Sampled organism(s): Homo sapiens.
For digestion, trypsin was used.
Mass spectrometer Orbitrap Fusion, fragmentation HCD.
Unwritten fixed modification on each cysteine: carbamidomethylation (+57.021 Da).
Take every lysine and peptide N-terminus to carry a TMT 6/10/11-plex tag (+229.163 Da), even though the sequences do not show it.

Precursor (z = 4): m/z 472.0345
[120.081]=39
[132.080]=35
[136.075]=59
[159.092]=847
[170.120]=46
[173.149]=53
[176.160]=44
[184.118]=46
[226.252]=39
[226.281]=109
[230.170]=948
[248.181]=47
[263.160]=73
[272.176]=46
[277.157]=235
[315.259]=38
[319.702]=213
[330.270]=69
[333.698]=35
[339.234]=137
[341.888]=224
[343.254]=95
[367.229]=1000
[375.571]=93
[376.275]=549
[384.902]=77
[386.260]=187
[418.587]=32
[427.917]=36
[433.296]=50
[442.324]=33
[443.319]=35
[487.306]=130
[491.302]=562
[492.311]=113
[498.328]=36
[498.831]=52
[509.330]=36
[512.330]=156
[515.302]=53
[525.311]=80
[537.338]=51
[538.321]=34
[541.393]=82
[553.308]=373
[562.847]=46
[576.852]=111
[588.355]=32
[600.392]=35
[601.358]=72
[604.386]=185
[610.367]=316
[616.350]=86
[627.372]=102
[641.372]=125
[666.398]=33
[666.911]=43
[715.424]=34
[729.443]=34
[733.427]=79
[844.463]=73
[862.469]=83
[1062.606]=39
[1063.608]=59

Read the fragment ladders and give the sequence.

Converting the precursor at m/z 472.0345 (4+) to neutral mass gives 1884.109 Da.

Stepping through the y ions from the C-terminus, beginning from water plus a proton (19.018):
y1 376.275: +357.257 = K(+229.16)
y2 491.302: +115.027 = D
y3 604.386: +113.084 = L/I
y4 733.427: +129.041 = E
y5 862.469: +129.042 = E
MH+ minus the last y ion: 1022.65 = a gap of unknown composition

b-ion ladder, read starting at the N-terminus, from a single proton (1.007):
b1 367.229: +366.222 = H with the terminal +229.16
b2 553.308: +186.079 = W
b3 666.398: +113.090 = L/I

Across the two ladders, b 666.398 to the complement of y 862.469: 357.26 = K(+229.16)

Match: HWIKEELDK, calculated mass 1884.108 Da. The mass differences alone cannot distinguish L from I.

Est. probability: 0.99
Assigned peaks:
- immonium W, 159.092
- b1 2+, 184.118
- cleaved tag, 230.170
- b2 2+, 277.157
- b3 2+, 333.698
- a1, 339.234
- b4 3+, 341.888
- b1, 367.229
- y1, 376.275
- b5 3+, 384.902
- b6 3+, 427.917
- internal-KE, 487.306
- y2, 491.302
- b4 2+, 512.330
- a2, 525.311
- b2, 553.308
- b5 2+, 576.852
- internal-IKE, 600.392
- y6-H2O 2+, 601.358
- y3, 604.386
- y6 2+, 610.367
- internal-KEE, 616.350
- b6 2+, 641.372
- b3, 666.398
- y7 2+, 666.911
- y4-H2O, 715.424
- y4, 733.427
- y5-H2O, 844.463
- y5, 862.469